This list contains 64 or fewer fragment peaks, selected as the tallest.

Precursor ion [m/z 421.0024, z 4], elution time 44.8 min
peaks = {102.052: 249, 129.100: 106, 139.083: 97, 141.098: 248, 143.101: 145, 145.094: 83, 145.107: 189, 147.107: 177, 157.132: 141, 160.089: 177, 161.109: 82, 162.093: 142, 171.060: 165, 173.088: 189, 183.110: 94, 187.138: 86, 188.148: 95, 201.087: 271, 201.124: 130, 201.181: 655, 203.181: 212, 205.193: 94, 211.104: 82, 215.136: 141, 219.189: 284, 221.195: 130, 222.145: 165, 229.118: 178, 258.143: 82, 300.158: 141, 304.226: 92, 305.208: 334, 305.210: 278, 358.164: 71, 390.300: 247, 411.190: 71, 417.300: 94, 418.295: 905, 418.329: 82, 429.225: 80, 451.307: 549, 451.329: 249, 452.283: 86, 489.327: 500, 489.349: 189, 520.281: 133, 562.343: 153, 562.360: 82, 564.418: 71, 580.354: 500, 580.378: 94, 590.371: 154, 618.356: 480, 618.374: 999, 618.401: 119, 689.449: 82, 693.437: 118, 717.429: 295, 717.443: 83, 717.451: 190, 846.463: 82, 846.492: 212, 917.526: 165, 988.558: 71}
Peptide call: [iTRAQ8plex]-LAEVEAALEK[iTRAQ8plex]
Match confidence: 0.99
Formula: C61[13C]14H129N17[15N]2O23; Error: -6.8 ppm; Cleavages seen: 8 of 9; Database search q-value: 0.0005; Precursor neutral mass: 1679.980 Da; Residues the ladder does not order: E9-K10
Assigned peaks: 305.21 whole tag, 390.30 a1, 418.30 b1, 489.33 b2, 562.34 y2-18, 580.35 y2, 590.37 a3, 618.37 b3, 689.45 a4, 693.44 y3, 717.44 b4, 846.49 b5, 917.53 b6, 988.56 b7

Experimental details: The biological source of the sample is Mus musculus. Experimental condition: material: cultured fibroblast cells; time: 24 h treatment; medium: DMEM with 10% fetal bovine serum; mixed in run: normal NIH-3T3 and Ras-transformed NIH-3T3 cells treated with vehicle (DMSO), geldanamycin, PU-H71 or pochoxime A. Proteins were digested with trypsin. Instrument | TripleTOF 5600.